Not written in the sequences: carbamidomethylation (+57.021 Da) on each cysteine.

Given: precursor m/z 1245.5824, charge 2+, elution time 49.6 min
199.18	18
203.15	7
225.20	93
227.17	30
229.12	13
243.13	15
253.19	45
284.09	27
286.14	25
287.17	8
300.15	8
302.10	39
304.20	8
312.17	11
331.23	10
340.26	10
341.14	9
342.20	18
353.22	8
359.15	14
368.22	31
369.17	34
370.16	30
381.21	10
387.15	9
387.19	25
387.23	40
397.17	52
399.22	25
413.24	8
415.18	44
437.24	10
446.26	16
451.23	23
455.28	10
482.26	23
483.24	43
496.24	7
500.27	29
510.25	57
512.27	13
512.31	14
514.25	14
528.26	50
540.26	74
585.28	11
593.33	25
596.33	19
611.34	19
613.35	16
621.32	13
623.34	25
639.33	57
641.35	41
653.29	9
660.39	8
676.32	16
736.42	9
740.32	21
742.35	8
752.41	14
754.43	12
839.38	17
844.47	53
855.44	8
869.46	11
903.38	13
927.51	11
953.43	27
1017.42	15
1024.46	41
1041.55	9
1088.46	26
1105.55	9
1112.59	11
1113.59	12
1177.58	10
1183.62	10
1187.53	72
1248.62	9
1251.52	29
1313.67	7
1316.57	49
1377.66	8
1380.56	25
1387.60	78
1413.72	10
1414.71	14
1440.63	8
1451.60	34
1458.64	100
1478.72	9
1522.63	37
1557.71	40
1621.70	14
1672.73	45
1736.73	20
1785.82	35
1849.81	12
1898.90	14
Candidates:
#1 EGDLLLLDVAAEYANYSSDM[Oxidation]TR[Dimethyl] (strong)
Modified residues: oxidation on M20 and dimethylation on R22
Elemental formula: C107H168N26O40S
Theoretical neutral mass: 2489.1632 Da
Error: -5.2 ppm
Explained intensity: 59%
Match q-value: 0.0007
Protein's organism: Flavobacterium johnsoniae
Measured neutral mass: 2489.150 Da
Ion assignments: 203.15 is y1; 304.20 is y2; 451.23 is y3; 653.29 is y5; 740.32 is y6; 903.38 is y7; 1017.42 is y8; 1088.46 is y9; 1251.52 is y10; 1380.56 is y11; 1451.60 is y12; 1522.63 is y13; 1621.70 is y14; 1736.73 is y15; 1849.81 is y16; 302.10 is b3; 415.18 is b4; 528.26 is b5; 641.35 is b6; 754.43 is b7; 869.46 is b8; 287.17 is y2-NH3; 387.23 is y3-CH4SO; 676.32 is y6-CH4SO; 839.38 is y7-CH4SO; 953.43 is y8-CH4SO; 1024.46 is y9-CH4SO; 1187.53 is y10-CH4SO; 1316.57 is y11-CH4SO; 1387.60 is y12-CH4SO; 1458.64 is y13-CH4SO; 1557.71 is y14-CH4SO; 1672.73 is y15-CH4SO; 1785.82 is y16-CH4SO; 1898.90 is y17-CH4SO; 284.09 is b3-H2O; 397.17 is b4-H2O; 510.25 is b5-H2O; 623.34 is b6-H2O; 736.42 is b7-H2O; 387.19 is a4; 500.27 is a5; 613.35 is a6; 286.14 is int(GDL); 340.26 is int(LLL); 342.20 is int(DLL); 399.22 is int(GDLL); 455.28 is int(DLLL)

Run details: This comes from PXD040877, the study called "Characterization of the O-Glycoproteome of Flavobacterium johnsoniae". Taxon: Flavobacterium johnsoniae UW101. The sample: strain: UW101; material: soluble fraction; extract: SDS-PAGE gel bands, trypsin digest. The proteins underwent trypsin digestion. The instrument was Orbitrap Fusion Lumos.